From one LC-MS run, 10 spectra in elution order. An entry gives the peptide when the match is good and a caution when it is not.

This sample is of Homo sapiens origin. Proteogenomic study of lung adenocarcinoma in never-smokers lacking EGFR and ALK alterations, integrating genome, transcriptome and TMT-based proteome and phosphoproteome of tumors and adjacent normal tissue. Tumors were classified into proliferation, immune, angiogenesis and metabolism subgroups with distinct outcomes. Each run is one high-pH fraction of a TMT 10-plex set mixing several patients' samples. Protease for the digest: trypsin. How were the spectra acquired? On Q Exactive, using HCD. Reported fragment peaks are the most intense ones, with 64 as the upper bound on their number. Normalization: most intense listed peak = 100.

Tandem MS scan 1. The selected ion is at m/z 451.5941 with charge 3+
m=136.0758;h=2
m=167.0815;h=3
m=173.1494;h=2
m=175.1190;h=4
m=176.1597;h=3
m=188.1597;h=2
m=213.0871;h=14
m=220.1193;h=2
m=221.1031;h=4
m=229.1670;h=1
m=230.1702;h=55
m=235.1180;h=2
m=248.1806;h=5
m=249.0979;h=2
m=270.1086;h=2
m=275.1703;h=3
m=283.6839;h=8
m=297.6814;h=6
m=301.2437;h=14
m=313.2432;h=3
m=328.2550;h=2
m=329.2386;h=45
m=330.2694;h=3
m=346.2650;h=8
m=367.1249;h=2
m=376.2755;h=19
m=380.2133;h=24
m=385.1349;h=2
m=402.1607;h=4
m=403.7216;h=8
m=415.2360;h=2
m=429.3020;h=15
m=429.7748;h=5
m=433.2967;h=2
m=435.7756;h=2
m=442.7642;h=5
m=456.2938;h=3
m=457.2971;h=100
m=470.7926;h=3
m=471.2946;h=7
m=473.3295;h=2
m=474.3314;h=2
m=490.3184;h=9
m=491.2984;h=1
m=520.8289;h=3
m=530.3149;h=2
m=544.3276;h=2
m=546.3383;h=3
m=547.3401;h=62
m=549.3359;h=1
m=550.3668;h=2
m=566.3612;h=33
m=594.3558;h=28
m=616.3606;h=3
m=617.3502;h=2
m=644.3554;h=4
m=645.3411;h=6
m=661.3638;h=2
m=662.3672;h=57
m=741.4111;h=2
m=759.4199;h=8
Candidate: [TMT6plex]-VQHPN[Deamidated]GNK[TMT6plex]
Probability correct: 0.99
Assignments: 457.2971 [b(2)]; 547.3401 [y(3)]; 662.3672 [y(4)]; 230.1702 [intact tag]; 329.2386 [b(1)]; 566.3612 [a(3)]; 594.3558 [b(3)]; 380.2133 [y(5)++]; 376.2755 [y(1)]; 429.3020 [a(2)]; 213.0871 [PN[Deamidated] internal]; 301.2437 [a(1)]; 490.3184 [y(2)]; 403.7216 [b(5)++]; 759.4199 [y(5)]; 297.6814 [b(3)++]; 645.3411 [y(4)-NH3]; 644.3554 [y(4)-H2O]; 530.3149 [y(3)-NH3]; 270.1086 [PN[Deamidated]G internal]; 235.1180 [HP internal]

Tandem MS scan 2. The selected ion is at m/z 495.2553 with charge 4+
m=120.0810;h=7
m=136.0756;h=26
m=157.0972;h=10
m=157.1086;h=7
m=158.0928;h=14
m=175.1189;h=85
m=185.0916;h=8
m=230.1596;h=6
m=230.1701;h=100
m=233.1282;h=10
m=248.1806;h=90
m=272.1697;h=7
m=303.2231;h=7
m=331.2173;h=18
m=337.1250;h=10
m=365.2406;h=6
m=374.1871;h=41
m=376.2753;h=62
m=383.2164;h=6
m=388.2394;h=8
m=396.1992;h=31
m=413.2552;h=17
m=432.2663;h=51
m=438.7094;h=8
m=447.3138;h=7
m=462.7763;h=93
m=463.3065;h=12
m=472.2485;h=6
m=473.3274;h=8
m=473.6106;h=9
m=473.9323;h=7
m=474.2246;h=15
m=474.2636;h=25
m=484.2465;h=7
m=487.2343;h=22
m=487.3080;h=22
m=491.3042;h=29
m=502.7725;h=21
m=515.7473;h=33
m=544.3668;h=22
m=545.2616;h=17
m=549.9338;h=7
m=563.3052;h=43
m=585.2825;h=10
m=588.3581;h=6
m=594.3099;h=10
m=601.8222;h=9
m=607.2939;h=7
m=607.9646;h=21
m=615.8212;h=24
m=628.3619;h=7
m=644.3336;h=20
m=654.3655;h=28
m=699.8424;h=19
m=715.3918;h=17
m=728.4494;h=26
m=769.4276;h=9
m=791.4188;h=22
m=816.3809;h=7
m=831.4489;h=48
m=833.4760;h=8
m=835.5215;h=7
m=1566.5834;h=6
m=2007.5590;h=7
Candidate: [TMT6plex]-TTMLDRGPEGQAC[Carbamidomethyl]RR via the M+1 peak
Probability correct: 0.99
Assignments: 230.1701 [intact tag]; 175.1189 [y(1)]; 432.2663 [b(2)]; 563.3052 [b(3)]; 374.1871 [y(6)++]; 515.7473 [y(9)++]; 396.1992 [y(10)+++]; 474.2636 [b(6)++]; 615.8212 [b(9)++]; 487.2343 [y(8)++]; 791.4188 [b(5)]; 502.7725 [b(7)++]; 644.3336 [b(10)++]; 699.8424 [b(11)-NH3++]; 331.2173 [b(1)]; 545.2616 [y(4)-NH3]; 474.2246 [y(3)-NH3]; 158.0928 [y(1)-NH3]; 585.2825 [y(10)-NH3++]; 438.7094 [y(7)++]; 303.2231 [a(1)]; 157.1086 [y(1)-H2O]

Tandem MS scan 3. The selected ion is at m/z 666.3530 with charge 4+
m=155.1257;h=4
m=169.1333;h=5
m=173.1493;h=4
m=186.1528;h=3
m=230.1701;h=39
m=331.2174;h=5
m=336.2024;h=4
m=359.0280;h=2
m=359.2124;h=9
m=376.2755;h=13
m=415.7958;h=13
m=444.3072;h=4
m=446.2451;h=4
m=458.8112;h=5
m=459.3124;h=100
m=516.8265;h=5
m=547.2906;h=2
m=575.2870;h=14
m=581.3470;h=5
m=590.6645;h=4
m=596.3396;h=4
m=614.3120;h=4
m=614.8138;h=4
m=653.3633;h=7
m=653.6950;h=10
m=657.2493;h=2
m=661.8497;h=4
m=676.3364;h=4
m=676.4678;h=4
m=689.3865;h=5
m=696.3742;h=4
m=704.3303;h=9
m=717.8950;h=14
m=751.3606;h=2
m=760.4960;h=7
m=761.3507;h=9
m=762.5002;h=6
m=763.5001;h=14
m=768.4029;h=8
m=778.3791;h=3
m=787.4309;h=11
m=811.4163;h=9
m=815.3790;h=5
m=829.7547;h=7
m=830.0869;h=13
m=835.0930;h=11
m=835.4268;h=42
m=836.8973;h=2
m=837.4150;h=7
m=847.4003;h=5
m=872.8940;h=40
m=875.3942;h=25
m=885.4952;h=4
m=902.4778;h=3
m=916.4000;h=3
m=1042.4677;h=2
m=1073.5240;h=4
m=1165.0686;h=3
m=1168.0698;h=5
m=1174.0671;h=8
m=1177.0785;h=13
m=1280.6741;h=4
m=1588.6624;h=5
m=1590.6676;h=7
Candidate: [TMT6plex]-ESEEGNPVRGSEEDSPK[TMT6plex]K[TMT6plex] via the M+1 peak
Probability correct: 0.99
Assignments: 459.3124 [y(4)++]; 872.8940 [b(14)++]; 230.1701 [intact tag]; 875.3942 [b(6)]; 717.8950 [y(9)++]; 575.2870 [b(3)]; 415.7958 [y(3)++]; 376.2755 [y(1)]; 787.4309 [y(10)-NH3++]; 653.6950 [y(14)+++ isotope]; 704.3303 [b(4)]; 761.3507 [b(5)]; 359.2124 [b(1)]; 768.4029 [y(17)+++]; 653.3633 [y(14)+++]; 331.2174 [a(1)]; 516.8265 [y(5)++]; 581.3470 [y(6)++]; 815.3790 [b(13)++]; 847.4003 [a(6)]; 689.3865 [y(8)++]; 696.3742 [y(15)+++]; 614.8138 [b(9)++ isotope]; 614.3120 [b(9)++]; 885.4952 [y(12)-NH3++]; 676.3364 [a(4)]; 596.3396 [y(12)+++]; 446.2451 [b(2)]; 661.8497 [precursor-NH3++++]; 547.2906 [a(3)]

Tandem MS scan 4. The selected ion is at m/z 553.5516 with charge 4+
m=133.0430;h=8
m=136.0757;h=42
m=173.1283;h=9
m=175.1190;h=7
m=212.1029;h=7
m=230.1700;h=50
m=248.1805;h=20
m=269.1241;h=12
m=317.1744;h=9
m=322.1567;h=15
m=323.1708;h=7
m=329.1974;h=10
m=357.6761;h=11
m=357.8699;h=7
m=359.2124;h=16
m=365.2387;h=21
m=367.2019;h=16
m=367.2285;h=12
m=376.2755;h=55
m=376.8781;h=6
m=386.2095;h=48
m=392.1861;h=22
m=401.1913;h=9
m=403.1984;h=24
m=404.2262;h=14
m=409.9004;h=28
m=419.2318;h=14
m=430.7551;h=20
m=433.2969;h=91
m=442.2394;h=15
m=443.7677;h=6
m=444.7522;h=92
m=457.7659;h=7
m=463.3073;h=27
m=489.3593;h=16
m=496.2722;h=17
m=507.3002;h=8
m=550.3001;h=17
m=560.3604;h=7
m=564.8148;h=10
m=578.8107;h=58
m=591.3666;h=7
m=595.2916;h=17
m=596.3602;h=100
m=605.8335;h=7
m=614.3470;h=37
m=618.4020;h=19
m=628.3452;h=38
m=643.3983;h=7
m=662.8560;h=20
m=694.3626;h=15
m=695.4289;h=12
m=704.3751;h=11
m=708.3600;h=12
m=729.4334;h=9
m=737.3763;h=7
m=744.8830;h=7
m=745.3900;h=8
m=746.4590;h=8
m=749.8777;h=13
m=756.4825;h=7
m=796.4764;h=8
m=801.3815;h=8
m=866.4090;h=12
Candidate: [TMT6plex]-VRGDGSIVYLDGDRTNSR via the M+2 peak
Probability correct: 0.35
Assignments: 230.1700 [intact tag]; 136.0757 [Imm-Y]; 403.1984 [y(7)++]; 329.1974 [b(4)++]; 317.1744 [y(5)++]; 507.3002 [b(8)++]; 175.1190 [y(1)]; 457.7659 [b(7)++]

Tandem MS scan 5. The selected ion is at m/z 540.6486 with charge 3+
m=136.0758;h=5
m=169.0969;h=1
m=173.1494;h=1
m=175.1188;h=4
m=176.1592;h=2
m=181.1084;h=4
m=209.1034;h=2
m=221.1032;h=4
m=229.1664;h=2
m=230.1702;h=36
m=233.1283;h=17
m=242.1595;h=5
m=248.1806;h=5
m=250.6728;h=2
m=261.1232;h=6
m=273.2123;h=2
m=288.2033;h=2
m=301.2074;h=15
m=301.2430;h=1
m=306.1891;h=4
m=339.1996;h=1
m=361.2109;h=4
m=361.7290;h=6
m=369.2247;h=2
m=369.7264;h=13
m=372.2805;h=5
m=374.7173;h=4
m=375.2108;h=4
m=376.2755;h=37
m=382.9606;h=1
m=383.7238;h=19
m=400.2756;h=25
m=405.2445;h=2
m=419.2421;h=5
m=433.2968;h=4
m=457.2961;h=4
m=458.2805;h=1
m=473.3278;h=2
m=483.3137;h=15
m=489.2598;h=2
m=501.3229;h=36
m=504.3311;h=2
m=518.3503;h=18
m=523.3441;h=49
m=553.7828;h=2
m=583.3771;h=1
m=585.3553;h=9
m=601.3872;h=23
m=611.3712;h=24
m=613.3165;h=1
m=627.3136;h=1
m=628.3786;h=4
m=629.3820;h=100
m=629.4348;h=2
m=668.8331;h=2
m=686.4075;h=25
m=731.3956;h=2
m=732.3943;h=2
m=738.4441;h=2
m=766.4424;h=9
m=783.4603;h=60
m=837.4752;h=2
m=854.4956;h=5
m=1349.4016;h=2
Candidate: [TMT6plex]-AVTQHAPYFK[TMT6plex]
Probability correct: 0.99
Assignments: 629.3820 [b(4)]; 783.4603 [y(4)]; 523.3441 [y(2)]; 376.2755 [y(1)]; 230.1702 [intact tag]; 501.3229 [b(3)]; 686.4075 [y(3)]; 400.2756 [b(2)]; 611.3712 [b(4)-H2O]; 601.3872 [a(4)]; 383.7238 [b(5)++]; 233.1283 [PY-CO internal]; 301.2074 [b(1)]; 483.3137 [b(3)-H2O]; 766.4424 [b(5)]; 261.1232 [PY internal]; 419.2421 [b(6)++]; 854.4956 [y(5)]; 136.0758 [Imm-Y]; 372.2805 [a(2)]; 375.2108 [b(5)-NH3++]; 374.7173 [b(5)-H2O++]; 181.1084 [HA-CO internal]; 473.3278 [a(3)]; 273.2123 [a(1)]; 738.4441 [a(5)]; 209.1034 [HA internal]; 837.4752 [b(6)]; 169.0969 [AP internal]

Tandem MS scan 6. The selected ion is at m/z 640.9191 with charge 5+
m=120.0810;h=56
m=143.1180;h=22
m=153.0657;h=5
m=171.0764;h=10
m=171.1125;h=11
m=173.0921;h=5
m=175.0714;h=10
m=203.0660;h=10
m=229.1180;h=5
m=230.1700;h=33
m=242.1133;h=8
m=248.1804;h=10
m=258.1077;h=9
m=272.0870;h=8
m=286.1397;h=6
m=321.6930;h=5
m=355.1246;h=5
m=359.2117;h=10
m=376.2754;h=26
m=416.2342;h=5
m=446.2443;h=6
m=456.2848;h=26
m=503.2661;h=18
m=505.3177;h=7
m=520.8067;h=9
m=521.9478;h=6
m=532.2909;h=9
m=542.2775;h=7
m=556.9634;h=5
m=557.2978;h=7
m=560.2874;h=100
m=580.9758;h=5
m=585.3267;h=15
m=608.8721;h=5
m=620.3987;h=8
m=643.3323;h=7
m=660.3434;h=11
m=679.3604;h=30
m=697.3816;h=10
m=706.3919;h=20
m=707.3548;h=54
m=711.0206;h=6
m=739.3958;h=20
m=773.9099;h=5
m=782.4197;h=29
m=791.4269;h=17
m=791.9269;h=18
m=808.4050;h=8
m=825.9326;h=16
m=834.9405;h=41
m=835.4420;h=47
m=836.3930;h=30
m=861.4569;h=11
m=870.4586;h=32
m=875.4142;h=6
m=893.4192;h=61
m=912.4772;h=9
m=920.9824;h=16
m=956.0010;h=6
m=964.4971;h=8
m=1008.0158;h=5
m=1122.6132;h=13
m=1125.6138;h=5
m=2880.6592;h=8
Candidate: [TMT6plex]-EGSGFEGLDSSTASSM[Oxidation]ELEELRHEK[TMT6plex] via the M+1 peak
Probability correct: 0.90
Assignments: 560.2874 [b(4)]; 893.4192 [b(7)]; 120.0810 [Imm-F]; 707.3548 [b(5)]; 230.1700 [intact tag]; 836.3930 [b(6)]; 679.3604 [a(5)]; 456.2848 [y(5)++]; 376.2754 [y(1)]; 143.1180 [GL-CO internal]; 706.3919 [y(9)++]; 503.2661 [b(3)]; 585.3267 [y(7)++]; 171.1125 [GL internal]; 203.0660 [DS internal]; 359.2117 [b(1)]; 175.0714 [SS internal]; 697.3816 [y(9)-H2O++]; 532.2909 [a(4)]; 520.8067 [y(6)++]; 808.4050 [a(6)]; 542.2775 [b(4)-H2O]; 505.3177 [y(2)]; 286.1397 [GLD internal]; 875.4142 [b(7)-H2O]; 229.1180 [LD internal]; 173.0921 [TA internal]; 416.2342 [b(2)]; 321.6930 [y(3)++]

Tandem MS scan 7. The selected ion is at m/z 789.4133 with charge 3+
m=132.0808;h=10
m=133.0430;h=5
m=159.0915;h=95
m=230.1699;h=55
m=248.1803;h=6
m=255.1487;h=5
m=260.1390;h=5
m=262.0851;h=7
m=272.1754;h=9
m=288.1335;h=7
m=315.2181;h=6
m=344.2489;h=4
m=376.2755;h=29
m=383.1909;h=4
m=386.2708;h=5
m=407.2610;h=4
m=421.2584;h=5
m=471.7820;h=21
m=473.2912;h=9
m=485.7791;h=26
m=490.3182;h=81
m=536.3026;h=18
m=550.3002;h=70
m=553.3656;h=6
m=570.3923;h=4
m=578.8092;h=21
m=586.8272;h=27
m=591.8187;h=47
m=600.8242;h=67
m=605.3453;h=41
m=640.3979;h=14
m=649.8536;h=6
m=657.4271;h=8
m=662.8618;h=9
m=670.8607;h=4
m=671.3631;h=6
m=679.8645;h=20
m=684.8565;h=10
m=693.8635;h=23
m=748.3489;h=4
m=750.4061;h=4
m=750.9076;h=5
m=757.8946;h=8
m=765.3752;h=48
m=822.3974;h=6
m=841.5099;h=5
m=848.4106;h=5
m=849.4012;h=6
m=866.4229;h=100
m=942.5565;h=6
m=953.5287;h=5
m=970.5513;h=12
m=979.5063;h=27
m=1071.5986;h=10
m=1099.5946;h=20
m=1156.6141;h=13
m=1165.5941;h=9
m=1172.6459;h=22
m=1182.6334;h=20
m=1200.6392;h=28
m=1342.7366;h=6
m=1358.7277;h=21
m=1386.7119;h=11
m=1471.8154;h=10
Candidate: [TMT6plex]-RLASPSEETWITC[Carbamidomethyl]DNK[TMT6plex] via the M+1 peak
Probability correct: 0.99
Assignments: 866.4229 [y(5)]; 159.0915 [Imm-W]; 490.3182 [y(2)]; 550.3002 [b(8)++]; 600.8242 [b(9)++]; 230.1699 [intact tag]; 765.3752 [y(4)]; 591.8187 [b(9)-H2O++]; 605.3453 [y(3)]; 376.2755 [y(1)]; 1200.6392 [b(9)]; 979.5063 [y(6)]; 485.7791 [b(7)++]; 693.8635 [b(10)++]; 1172.6459 [a(9)]; 1358.7277 [a(10)]; 1182.6334 [b(9)-H2O]; 1099.5946 [b(8)]; 640.3979 [b(4)-NH3]; 970.5513 [b(7)]; 1386.7119 [b(10)]; 1071.5986 [a(8)]; 684.8565 [b(10)-H2O++]; 473.2912 [y(2)-NH3]; 1165.5941 [y(7)]; 657.4271 [b(4)]; 262.0851 [TC[Carbamidomethyl] internal]; 288.1335 [TW internal]; 942.5565 [a(7)]; 553.3656 [b(3)-NH3]; 849.4012 [y(5)-NH3]; 848.4106 [y(5)-H2O]; 750.9076 [b(11)++ isotope]; 386.2708 [b(1)]; 260.1390 [TW-CO internal]; 953.5287 [b(7)-NH3]; 841.5099 [b(6)]; 421.2584 [b(6)++]; 133.0430 [Imm-C(cam)]; 383.1909 [y(4)++]; 570.3923 [b(3)]; 750.4061 [b(11)++]; 748.3489 [y(4)-NH3]

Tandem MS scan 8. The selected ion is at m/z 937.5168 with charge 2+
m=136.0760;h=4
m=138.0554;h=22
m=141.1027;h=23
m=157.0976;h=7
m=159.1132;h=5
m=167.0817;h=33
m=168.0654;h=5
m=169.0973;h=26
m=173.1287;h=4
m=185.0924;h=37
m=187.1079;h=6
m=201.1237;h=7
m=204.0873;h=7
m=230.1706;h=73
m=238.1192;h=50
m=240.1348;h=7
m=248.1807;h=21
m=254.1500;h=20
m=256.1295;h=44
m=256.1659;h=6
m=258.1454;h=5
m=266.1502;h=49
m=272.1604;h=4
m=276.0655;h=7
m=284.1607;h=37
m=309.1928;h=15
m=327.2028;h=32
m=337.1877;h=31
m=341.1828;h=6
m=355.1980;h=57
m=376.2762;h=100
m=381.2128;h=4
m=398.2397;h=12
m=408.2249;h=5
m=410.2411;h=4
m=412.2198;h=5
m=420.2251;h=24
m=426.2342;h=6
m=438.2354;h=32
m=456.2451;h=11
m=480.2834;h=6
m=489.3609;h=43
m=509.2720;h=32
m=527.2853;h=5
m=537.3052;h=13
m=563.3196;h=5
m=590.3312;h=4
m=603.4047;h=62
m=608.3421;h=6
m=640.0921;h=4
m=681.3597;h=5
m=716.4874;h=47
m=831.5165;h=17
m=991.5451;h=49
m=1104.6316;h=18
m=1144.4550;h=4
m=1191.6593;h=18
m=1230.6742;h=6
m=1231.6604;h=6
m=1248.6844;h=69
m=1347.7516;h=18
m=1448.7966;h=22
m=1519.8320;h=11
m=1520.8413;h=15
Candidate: APSVATVGSIC[Carbamidomethyl]DLNLK[TMT6plex]
Probability correct: 0.99
Assignments: 376.2762 [y(1)]; 230.1706 [intact tag]; 1248.6844 [y(9)]; 603.4047 [y(3)]; 355.1980 [b(4)]; 238.1192 [b(3)-H2O]; 266.1502 [PSV-H2O internal]; 991.5451 [y(6)]; 716.4874 [y(4)]; 256.1295 [b(3)]; 489.3609 [y(2)]; 284.1607 [PSV internal]; 185.0924 [PS internal]; 167.0817 [PS-H2O internal]; 327.2028 [a(4)]; 509.2720 [b(6)-H2O]; 337.1877 [b(4)-H2O]; 169.0973 [b(2)]; 141.1027 [a(2)]; 1448.7966 [y(11)]; 254.1500 [VAT-H2O internal]; 1191.6593 [y(8)]; 1347.7516 [y(10)]; 1104.6316 [y(7)]; 831.5165 [y(5)]; 1520.8413 [y(12) isotope]; 398.2397 [a(5)]; 456.2451 [DLNL internal]; 1519.8320 [y(12)]; 201.1237 [TV internal]; 276.0655 [C[Carbamidomethyl]D internal]; 157.0976 [VG internal]; 240.1348 [SVA-H2O internal]; 426.2342 [b(5)]; 1231.6604 [y(9)-NH3]; 1230.6742 [y(9)-H2O]; 187.1079 [SV internal]; 608.3421 [b(7)-H2O]; 159.1132 [SV-CO internal]; 527.2853 [b(6)]; 258.1454 [SVA internal]; 408.2249 [b(5)-H2O]; 272.1604 [VAT internal]; 173.1287 [TV-CO internal]

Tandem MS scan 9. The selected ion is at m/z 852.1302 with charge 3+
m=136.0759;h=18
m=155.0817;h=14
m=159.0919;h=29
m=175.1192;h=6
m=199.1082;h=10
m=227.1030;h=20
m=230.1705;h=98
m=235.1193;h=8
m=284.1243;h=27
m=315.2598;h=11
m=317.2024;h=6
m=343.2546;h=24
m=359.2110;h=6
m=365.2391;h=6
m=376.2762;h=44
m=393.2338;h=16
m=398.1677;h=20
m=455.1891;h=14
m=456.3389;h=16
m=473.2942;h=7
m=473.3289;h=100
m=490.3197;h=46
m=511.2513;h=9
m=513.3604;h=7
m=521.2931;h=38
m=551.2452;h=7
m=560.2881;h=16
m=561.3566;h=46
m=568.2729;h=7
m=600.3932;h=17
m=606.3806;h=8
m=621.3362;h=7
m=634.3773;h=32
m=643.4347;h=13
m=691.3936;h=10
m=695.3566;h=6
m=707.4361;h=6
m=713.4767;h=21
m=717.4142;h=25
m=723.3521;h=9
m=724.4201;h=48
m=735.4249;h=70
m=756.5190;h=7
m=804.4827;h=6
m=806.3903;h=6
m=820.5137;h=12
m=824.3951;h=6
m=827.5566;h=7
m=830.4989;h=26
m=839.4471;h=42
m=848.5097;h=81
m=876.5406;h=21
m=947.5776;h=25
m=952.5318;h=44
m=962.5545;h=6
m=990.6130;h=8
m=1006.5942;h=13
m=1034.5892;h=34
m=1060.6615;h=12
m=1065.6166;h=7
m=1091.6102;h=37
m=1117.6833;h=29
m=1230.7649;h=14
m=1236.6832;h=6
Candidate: [TMT6plex]-YQLTLWGPEGNILDYANK[TMT6plex] via the M+1 peak
Probability correct: 0.99
Assignments: 230.1705 [intact tag]; 848.5097 [b(5)]; 735.4249 [b(4)]; 724.4201 [y(4)]; 561.3566 [y(3)]; 490.3197 [y(2)]; 376.2762 [y(1)]; 952.5318 [y(6)]; 839.4471 [y(5)]; 521.2931 [b(2)]; 1091.6102 [b(7)]; 1034.5892 [b(6)]; 634.3773 [b(3)]; 159.0919 [Imm-W]; 284.1243 [GPE internal]; 830.4989 [b(5)-H2O]; 717.4142 [b(4)-H2O]; 398.1677 [PEGN internal]; 227.1030 [PE internal]; 136.0759 [Imm-Y]; 393.2338 [b(1)]; 155.0817 [GP internal]; 1006.5942 [a(6)]; 820.5137 [a(5)]; 199.1082 [PE-CO internal]; 511.2513 [PEGNI internal]; 606.3806 [a(3)]; 473.2942 [y(2)-NH3]; 1065.6166 [y(7)]; 365.2391 [a(1)]; 1236.6832 [y(9)]

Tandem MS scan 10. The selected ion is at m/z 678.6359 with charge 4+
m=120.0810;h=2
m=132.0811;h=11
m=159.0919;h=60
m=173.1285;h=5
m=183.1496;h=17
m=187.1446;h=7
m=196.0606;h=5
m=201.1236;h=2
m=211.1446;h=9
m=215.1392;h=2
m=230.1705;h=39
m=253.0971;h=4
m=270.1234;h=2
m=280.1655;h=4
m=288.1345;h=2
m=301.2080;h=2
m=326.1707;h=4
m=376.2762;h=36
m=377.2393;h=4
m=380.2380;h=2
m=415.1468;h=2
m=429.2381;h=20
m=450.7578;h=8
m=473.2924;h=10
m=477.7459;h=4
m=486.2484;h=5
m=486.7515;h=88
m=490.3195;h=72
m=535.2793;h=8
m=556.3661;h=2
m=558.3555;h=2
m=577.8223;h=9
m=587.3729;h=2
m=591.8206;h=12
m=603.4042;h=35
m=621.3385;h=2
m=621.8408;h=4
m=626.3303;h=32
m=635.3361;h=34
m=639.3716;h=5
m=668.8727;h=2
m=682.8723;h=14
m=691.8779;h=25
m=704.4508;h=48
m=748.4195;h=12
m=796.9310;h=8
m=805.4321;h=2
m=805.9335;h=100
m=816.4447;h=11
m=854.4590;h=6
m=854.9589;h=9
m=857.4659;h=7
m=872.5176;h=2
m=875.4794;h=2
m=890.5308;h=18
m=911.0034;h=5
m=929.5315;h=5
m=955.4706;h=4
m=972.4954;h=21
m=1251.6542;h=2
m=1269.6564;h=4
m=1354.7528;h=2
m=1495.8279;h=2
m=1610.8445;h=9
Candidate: [TMT6plex]-ATRPSDDPLSLLDPLWTLNK[TMT6plex] via the M+1 peak
Probability correct: 0.99
Assignments: 805.9335 [b(13)++]; 486.7515 [b(7)++]; 490.3195 [y(2)]; 159.0919 [Imm-W]; 704.4508 [y(4)]; 230.1705 [intact tag]; 376.2762 [y(1)]; 603.4042 [y(3)]; 635.3361 [b(10)++]; 626.3303 [b(10)-H2O++]; 691.8779 [b(11)++]; 972.4954 [b(7)]; 429.2381 [b(6)++]; 890.5308 [y(5)]; 183.1496 [PL-CO internal]; 682.8723 [b(11)-H2O++]; 591.8206 [b(9)++]; 748.4195 [b(12)++]; 473.2924 [y(2)-NH3]; 211.1446 [PL internal]; 854.9589 [b(14)++ isotope]; 796.9310 [b(13)-H2O++]; 535.2793 [b(8)++]; 187.1446 [TL-CO internal]; 857.4659 [b(6)]; 854.4590 [b(14)++]; 173.1285 [LS-CO internal]; 911.0034 [b(15)++]; 639.3716 [PLSLLD internal]; 477.7459 [b(7)-H2O++]; 326.1707 [DPL internal]; 955.4706 [b(7)-NH3]; 1269.6564 [b(10)]; 201.1236 [LS internal]; 301.2080 [b(1)]; 215.1392 [TL internal]; 558.3555 [b(3)]; 1495.8279 [b(12)]; 415.1468 [PSDD internal]; 872.5176 [y(5)-H2O]; 270.1234 [WT-H2O internal]; 288.1345 [WT internal]; 1251.6542 [b(10)-H2O]